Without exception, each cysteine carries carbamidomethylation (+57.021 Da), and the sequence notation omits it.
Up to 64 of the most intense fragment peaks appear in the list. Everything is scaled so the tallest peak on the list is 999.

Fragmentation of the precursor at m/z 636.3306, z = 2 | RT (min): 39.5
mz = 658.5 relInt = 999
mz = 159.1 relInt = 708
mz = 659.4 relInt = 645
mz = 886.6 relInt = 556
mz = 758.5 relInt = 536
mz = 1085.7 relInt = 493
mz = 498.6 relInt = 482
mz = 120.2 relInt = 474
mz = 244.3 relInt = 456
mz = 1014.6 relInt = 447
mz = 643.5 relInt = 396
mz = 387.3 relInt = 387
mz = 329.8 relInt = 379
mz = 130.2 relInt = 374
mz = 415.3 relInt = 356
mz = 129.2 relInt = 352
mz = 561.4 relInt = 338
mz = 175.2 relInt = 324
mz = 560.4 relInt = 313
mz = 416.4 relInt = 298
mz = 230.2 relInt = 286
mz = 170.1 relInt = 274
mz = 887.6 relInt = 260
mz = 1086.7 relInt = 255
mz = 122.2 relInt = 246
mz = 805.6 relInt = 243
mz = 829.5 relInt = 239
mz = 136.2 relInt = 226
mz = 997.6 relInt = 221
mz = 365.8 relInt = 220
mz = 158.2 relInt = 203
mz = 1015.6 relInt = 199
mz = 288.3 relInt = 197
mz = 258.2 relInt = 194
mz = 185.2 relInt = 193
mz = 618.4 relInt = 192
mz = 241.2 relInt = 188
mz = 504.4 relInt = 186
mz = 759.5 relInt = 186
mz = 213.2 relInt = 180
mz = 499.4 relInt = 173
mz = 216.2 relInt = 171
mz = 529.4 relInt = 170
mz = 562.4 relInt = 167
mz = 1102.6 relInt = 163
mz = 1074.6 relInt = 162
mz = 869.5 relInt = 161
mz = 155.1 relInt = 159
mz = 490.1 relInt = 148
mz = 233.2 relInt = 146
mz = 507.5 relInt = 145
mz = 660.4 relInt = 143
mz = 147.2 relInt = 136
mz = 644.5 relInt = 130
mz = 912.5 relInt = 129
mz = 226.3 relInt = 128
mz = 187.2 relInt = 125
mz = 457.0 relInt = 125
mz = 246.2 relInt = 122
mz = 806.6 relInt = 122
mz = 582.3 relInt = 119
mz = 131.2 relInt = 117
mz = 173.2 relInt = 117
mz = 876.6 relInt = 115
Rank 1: WAQQDNLQLR
ID confidence: 0.99
PTMs: none
Elemental formula: C55H86N18O17
Calculated monoisotopic mass: 1270.6418 Da
Error: +3.8 ppm
Matched intensity: 32%
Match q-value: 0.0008
Source protein: Flagellar protofilament ribbon protein, putative (Tb08.4A8.250, Q57UY7)
Position in protein: 318-327
Species: Trypanosoma brucei
Residues whose order the peaks leave open: none
Identified fragments:
  158.2 y1-NH3
  175.2 y1
  230.2 a2
  258.2 b2
  288.3 y2
  416.4 y3
  529.4 y4
  643.5 y5
  644.5 y5 13C
  758.5 y6
  759.5 y6 13C
  869.5 y7-NH3
  886.6 y7
  887.6 y7 13C
  997.6 y8-NH3
  1014.6 y8
  1015.6 y8 13C
  1085.7 y9
  1086.7 y9 13C

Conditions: The sample under study is from Trypanosoma brucei. Experimental condition: strain: procyclic form 29-13; material: mitochondrial extract; extract: streptavidin pulldown of biotinylated proteins; genotype: RESC8-TurboID, RESC14 RNAi. Protein cleavage by trypsin. MS2 spectra: HCD, acquired on Orbitrap Fusion Lumos. Fragment tolerance: 0.5 m/z.